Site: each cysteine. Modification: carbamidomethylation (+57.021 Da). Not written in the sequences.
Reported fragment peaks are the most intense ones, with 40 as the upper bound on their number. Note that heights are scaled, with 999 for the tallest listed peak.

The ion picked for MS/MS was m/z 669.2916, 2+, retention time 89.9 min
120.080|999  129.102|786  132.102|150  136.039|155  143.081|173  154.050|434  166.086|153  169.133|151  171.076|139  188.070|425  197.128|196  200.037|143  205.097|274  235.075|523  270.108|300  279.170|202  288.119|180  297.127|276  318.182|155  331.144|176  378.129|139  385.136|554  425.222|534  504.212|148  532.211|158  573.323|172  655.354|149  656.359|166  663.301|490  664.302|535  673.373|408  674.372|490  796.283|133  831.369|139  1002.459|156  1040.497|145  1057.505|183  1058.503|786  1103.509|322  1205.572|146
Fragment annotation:
166.086: y1
297.127: y2
425.222: y3
1002.459: y8
1103.509: y9
235.075: b2
171.076: b2-CH4SO
796.283: b7-H2O
378.129: int DDF
120.080: imm. F
Proposed sequence: SM(+15.99)TTDDFVKMF (99%)
Modifications: oxidation on M2 | Monoisotopic mass: 1336.5679 Da | Intensity explained: 28% | Bonds covered: 5 of 10 | Source protein: Hydroxysteroid dehydrogenase-like protein 2 (HSDL2, Q6YN16) | Position in protein: 370-380 | Organism: Homo sapiens | Measured neutral mass: 1336.569 Da | Specificity: one end was not made by the enzyme | Residues whose order the peaks leave open: S1-M2, T4-V8

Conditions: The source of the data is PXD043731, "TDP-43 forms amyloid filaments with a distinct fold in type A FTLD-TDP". Organism of origin: Homo sapiens. Protease: chymotrypsin. The peptide ions were fragmented by HCD; the mass spectrometer was Orbitrap Eclipse.